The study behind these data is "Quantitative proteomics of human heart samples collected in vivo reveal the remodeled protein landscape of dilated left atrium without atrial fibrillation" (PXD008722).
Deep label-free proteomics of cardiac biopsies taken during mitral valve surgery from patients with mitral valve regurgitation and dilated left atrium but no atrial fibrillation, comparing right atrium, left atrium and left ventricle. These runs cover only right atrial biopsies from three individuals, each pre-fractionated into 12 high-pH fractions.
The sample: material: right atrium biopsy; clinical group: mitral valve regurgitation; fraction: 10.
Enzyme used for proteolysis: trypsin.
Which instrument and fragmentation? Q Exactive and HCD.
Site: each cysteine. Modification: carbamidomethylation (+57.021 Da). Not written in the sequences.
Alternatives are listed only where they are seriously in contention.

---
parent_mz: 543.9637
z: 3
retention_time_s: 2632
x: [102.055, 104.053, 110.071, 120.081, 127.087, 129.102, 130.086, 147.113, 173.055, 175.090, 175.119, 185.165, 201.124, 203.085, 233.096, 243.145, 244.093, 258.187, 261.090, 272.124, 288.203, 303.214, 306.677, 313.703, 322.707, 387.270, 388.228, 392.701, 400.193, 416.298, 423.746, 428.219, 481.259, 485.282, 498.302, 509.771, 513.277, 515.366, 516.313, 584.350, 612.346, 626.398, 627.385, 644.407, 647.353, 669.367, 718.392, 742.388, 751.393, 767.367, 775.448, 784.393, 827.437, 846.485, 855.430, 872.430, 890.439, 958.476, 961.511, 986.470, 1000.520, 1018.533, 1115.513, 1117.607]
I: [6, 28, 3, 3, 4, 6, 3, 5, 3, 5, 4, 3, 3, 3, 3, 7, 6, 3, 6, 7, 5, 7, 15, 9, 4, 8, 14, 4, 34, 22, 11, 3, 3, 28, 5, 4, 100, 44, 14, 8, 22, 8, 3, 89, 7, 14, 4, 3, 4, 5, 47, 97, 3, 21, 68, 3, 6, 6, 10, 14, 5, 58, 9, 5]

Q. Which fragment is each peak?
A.
| m/z | ion |
|---|---|
| 147.113 | y1 +K |
| 303.214 | y2 +R |
| 416.298 | y3 +L |
| 515.366 | y4 +V |
| 258.187 | y4++ |
| 644.407 | y5 +E |
| 322.707 | y5++ |
| 775.448 | y6 +M |
| 388.228 | y6++ |
| 846.485 | y7 +A |
| 423.746 | y7++ |
| 961.511 | y8 +D |
| 481.259 | y8++ |
| 1018.533 | y9 +G |
| 509.771 | y9++ |
| 1117.607 | y10 +V |
| 400.193 | b3 +REN |
| 513.277 | b4 +I |
| 612.346 | b5 +V |
| 306.677 | b5++ |
| 669.367 | b6 +G |
| 784.393 | b7 +D |
| 392.701 | b7++ |
| 855.430 | b8 +A |
| 428.219 | b8++ |
| 986.470 | b9 +M |
| 1115.513 | b10 +E |
| 742.388 | b13++ +VLR |
| 129.102 | y1-H2O |
| 130.086 | y1-NH3 |
| 626.398 | y5-H2O |
| 627.385 | y5-NH3 |
| 313.703 | y5-H2O++ |
| 1000.520 | y9-H2O |
| 767.367 | b7-NH3 |
| 485.282 | a4 |
| 584.350 | a5 |
| 827.437 | a8 |
| 958.476 | a9 |
| 173.055 | int. GD |
| 175.090 | int. AM-CO |
| 203.085 | int. AM |
| 233.096 | int. ME-CO |
| 244.093 | int. EN |
| 261.090 | int. ME |
| 272.124 | int. VGD |
| 498.302 | int. EVLR |
| 102.055 | imm E |
| 104.053 | imm M |

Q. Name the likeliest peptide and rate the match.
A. RENIVGDAMEVLRK
P(correct): 99%

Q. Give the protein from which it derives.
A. Probable E3 ubiquitin-protein ligase HERC4 (HERC4, Q5GLZ8), residues 715 to 728.

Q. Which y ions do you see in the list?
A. y1, y2, y3, y4, y5, y6, y7, y8, y9 and y10.

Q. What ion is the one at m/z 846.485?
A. At m/z 846.485 the ion is y7, which denotes the last 7 residues (AMEVLRK), charge 1+.